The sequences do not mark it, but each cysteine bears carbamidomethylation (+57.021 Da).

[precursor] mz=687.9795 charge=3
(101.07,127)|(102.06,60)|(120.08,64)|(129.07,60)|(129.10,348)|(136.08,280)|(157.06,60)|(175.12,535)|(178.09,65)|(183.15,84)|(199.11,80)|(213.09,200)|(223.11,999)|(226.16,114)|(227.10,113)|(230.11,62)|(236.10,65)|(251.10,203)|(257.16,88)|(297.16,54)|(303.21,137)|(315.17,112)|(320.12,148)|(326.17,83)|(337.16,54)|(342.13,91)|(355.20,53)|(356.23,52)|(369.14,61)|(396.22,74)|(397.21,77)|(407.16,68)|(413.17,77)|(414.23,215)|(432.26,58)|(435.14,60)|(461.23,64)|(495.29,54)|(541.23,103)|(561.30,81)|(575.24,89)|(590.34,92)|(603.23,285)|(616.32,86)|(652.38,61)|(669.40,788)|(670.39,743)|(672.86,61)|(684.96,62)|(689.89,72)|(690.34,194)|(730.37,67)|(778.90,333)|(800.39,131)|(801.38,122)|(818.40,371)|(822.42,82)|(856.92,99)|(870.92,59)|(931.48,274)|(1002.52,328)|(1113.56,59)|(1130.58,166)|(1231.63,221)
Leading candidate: no peptide assigned

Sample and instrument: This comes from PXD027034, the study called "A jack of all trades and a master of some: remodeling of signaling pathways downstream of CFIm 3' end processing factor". Derived from Homo sapiens. The sample: material: cultured cells (cell line). Spectra from Q Exactive HF.